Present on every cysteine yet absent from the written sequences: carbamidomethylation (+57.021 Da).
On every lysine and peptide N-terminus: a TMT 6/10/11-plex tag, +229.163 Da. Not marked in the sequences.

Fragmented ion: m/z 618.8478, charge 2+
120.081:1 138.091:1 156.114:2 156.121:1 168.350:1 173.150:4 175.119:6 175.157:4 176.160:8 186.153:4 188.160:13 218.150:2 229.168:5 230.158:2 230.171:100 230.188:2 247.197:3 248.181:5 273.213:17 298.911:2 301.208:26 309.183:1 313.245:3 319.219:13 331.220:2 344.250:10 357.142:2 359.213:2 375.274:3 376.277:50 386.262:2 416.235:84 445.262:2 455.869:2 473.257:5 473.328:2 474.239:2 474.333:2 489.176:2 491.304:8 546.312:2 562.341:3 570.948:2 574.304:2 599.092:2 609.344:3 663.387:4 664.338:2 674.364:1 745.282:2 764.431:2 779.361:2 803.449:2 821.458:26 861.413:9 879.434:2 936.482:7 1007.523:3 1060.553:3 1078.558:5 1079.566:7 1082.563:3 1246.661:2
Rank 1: AN[+0.9840]GTTADK (prob. 99%)
Mods: deamidation on N2
Formula: C46[13C]8H91N11[15N]2O19
Monoisotopic mass: 1235.6763 Da
Precursor error: +3.8 ppm
Share of listed intensity explained: 70%
Bonds covered: 7 of 7
Species: Staphylococcus aureus
Observed mass: 1235.681 Da
Residues whose order the peaks leave open: none
Ion assignments: y1 376.277, y2 491.304, y3 562.341, y4 663.387, y5 764.431, y6 821.458, y7 936.482, b1 301.208, b2 416.235, b3 473.257, b4 574.304, b7 861.413, y6-H2O 803.449, a1 273.213, a3 445.262, a4 546.312, whole tag 230.171

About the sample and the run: The origin of the sample is Mus musculus. Sample details: material: cultured cortical neurons; time: 14-15 days in vitro; medium: Basal Medium Eagle with B-27, FBS, glucose, L-glutamine; extract: phosphopeptide enrichment; mixed conditions: control vector (channels 126-128C) and Slk knockdown shRNA (channels 129N-131). The enzyme used for digestion was trypsin. Acquisition: HCD on Q Exactive.